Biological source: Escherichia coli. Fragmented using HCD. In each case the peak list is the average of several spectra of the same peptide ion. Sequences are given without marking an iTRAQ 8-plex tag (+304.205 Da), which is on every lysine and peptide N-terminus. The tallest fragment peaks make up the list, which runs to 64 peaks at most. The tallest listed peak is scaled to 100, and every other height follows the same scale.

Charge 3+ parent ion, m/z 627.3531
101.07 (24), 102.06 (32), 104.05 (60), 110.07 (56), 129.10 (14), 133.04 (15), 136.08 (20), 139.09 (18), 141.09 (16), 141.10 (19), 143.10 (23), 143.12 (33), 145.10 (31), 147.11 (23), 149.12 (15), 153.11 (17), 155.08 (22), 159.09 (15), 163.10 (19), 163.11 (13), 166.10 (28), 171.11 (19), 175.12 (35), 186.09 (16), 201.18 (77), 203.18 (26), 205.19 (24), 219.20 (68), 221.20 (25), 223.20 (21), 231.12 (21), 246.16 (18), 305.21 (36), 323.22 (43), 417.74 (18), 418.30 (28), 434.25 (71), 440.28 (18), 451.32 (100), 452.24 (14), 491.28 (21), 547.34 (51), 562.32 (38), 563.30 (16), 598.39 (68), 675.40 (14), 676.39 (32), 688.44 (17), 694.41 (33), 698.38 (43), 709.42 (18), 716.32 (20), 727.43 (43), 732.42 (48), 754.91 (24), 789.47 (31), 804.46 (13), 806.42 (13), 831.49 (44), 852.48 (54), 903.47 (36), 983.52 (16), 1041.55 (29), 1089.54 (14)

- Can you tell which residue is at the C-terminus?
  Lysine, written K.

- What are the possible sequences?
  1. EIFTGMGIEFK [almost certain, 99%]

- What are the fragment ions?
  102.06 immonium E, 104.05 immonium M, 305.21 whole tag, 434.25 b1, 451.32 y1, 547.34 b2, 598.39 y2, 694.41 b3, 709.42 y3-H2O, 727.43 y3, 852.48 b5, 983.52 b6

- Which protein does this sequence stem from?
  Glutamate synthase [NADPH] small chain (gltD, P09832), residues 204 to 214.

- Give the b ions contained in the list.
  b1, b2, b3, b5 and b6.

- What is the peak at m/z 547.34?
  The m/z 547.34 peak is b2, meaning the first 2 residues (EI), charge 1+.